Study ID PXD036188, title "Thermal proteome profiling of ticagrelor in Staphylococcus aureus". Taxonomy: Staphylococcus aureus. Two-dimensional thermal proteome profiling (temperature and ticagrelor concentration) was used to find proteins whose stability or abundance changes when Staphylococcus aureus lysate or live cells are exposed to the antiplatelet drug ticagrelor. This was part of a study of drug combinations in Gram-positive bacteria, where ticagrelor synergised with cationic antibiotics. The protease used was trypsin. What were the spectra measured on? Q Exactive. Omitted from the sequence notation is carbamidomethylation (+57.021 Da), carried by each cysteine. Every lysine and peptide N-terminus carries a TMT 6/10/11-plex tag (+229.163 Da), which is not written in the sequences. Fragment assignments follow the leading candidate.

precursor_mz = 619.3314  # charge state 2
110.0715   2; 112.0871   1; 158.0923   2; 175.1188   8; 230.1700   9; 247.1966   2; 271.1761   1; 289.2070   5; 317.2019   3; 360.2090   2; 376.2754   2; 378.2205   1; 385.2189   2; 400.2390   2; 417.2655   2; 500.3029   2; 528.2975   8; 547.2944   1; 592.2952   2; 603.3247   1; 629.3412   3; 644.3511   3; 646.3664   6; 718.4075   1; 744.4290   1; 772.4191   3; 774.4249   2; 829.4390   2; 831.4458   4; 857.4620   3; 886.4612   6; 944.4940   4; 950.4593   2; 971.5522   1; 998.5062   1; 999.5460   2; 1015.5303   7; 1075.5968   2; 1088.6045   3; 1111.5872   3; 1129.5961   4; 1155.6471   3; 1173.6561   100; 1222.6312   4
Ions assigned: 175.1188 = y1 +R | 646.3664 = y6 | 774.4249 = y7 +Q | 317.2019 = b1 +S | 592.2952 = b3 +M(+15.99)Q | 950.4593 = b7 | 158.0923 = y1-NH3 | 271.1761 = y2-NH3 | 385.2189 = y4-NH3 | 629.3412 = y6-NH3 | 857.4620 = y8-CH4SO | 400.2390 = b2-CH4SO | 528.2975 = b3-CH4SO | 772.4191 = b5-CH4SO | 829.4390 = b6-CH4SO | 886.4612 = b7-CH4SO | 999.5460 = b8-CH4SO | 289.2070 = a1 | 112.0871 = imm. R-NH3 | 230.1700 = tag ion
Candidate peptides:
- SM(+15.99)QPFGGIR (0.99)
Modified residues: oxidation on M2
Theoretical neutral mass: 1236.6488 Da
Explained intensity: 31%
Bond coverage: 5 of 8
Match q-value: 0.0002
From protein: Formate acetyltransferase (pflB, Q99WZ7)
Location: 109-117
Organism: Staphylococcus aureus
Measured neutral mass: 1236.648 Da